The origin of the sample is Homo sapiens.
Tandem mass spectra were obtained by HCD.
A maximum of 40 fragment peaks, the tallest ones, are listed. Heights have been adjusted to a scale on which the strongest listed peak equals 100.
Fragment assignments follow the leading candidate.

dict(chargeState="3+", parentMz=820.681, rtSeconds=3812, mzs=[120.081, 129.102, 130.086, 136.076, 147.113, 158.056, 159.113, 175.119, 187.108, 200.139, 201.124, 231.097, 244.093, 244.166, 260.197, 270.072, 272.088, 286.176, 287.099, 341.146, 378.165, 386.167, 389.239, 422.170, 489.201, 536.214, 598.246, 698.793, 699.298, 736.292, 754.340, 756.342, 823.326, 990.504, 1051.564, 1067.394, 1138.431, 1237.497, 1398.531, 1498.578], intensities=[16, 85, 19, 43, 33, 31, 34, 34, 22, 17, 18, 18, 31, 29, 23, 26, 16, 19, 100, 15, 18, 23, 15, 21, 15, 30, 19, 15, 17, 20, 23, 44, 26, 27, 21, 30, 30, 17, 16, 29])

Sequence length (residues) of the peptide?
Its length is 21 residues.

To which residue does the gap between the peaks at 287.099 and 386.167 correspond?
The gap amounts to 99.068; the matching residue is valine (V) at residue mass 99.068.

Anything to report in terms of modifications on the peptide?
Yes, modified as follows: carbamylation on the N-terminus, carbamidomethylation on C10 and carbamidomethylation on C19.

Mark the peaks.
mz,ion
147.113,y1 +K
422.170,y3 +C(+57.02)D
536.214,y4 +N
736.292,y6 +AE
823.326,y7 +S
1067.394,y9 +DE
1138.431,y10 +A
1237.497,y11 +V
1498.578,y13 +TC(+57.02)
158.056,b1 +(+43.01)-N
287.099,b2 +E
386.167,b3 +V
129.102,y1-H2O
130.086,y1-NH3
270.072,b2-NH3
598.246,b5-H2O
200.139,int. AK
201.124,int. VT
231.097,int. TE
244.093,int. EN
378.165,int. TEF
120.081,imm(F)

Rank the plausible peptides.
(+43.01)-NEVTEFAKTC(+57.02)VADESAENC(+57.02)DK - 99%

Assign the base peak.
m/z 287.099 is assigned as b2, that is, the first 2 residues (NE), charge 1+.

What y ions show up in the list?
y1, y3, y4, y6, y7, y9, y10, y11 and y13.